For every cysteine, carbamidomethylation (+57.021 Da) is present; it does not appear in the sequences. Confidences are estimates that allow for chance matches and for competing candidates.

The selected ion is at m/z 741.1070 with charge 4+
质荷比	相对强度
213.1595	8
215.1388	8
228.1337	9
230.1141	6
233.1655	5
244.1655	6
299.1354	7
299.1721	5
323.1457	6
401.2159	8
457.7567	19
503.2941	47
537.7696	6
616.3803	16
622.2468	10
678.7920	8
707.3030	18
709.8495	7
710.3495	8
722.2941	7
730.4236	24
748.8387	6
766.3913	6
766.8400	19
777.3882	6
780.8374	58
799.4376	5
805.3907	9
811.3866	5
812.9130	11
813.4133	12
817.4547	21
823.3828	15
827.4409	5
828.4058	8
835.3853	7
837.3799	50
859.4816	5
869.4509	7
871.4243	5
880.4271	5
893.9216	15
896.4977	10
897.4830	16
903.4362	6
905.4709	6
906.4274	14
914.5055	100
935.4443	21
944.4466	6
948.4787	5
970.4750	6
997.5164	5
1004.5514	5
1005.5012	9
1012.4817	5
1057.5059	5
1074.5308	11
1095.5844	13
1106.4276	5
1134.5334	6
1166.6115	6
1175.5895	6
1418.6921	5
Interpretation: GAGHSFM[Oxidation]WSEHLGFILTCPSNLGTGLR (0.98)
Precursor error: -2.5 ppm | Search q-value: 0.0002 | Observed mass: 2960.399 Da | Order not fixed by the main ion series: G1-H4, S5-E10, G23-R27
Matched peaks: 914.51 [y9]; 780.84 [b14 2+]; 837.38 [b15 2+]; 503.29 [y5]; 730.42 [y7]; 817.45 [y8]; 935.44 [b17-H2O 2+]; 457.76 [y9 2+]; 707.30 [b13 2+]; 616.38 [y6]; 897.48 [y9-NH3]; 893.92 [b16 2+]; 1074.53 [y10]; 896.50 [y9-H2O]; 622.25 [b11 2+]; 228.13 [internal NL]; 215.14 [internal LT]; 678.79 [b12 2+]; 299.14 [internal PSN]; 1175.59 [y11]; 944.45 [b17 2+]; 323.15 [b4]; 537.77 [y10 2+]; 1057.51 [y10-NH3]; 799.44 [y8-H2O]; 880.43 [y23 3+]; 1106.43 [b10]

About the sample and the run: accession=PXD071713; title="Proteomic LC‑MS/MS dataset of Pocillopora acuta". Species: Pocillopora acuta. Digestion of the proteins employed trypsin. Mass spectrometer: Q Exactive HF. Fragmentation method: HCD.